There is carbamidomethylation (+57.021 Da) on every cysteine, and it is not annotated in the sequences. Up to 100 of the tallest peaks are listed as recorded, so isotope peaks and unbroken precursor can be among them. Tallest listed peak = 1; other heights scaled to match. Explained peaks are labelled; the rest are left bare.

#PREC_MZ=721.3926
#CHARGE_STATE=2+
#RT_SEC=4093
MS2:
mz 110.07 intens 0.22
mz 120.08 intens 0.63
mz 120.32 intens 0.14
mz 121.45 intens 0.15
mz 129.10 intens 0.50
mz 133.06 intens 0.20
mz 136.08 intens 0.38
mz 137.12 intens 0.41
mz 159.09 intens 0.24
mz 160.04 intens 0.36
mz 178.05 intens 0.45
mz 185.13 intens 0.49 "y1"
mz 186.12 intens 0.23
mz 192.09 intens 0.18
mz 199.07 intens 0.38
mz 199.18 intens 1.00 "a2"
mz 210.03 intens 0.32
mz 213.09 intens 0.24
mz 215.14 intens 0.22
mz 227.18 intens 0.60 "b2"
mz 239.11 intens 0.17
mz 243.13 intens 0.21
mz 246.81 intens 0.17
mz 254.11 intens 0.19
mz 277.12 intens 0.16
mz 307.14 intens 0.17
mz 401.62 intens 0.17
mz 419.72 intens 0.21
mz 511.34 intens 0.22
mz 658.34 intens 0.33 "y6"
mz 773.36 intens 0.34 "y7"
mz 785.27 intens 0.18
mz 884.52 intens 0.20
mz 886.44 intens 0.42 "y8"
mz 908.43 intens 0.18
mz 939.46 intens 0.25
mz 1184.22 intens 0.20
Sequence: LLETVIDVSTADR(+10)
Certainty: 80%
Lower-ranked matches: none found

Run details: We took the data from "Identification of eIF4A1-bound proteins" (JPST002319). The sample material stems from Homo sapiens. Sample conditions: strain: HEK293; material: cells; extract: streptavidin pulldown; silac mix: light naive cells vs heavy SBP-tagged eIF4A1-expressing cells. The peptides come from proteins digested with trypsin. Analysis was carried out on Q Exactive.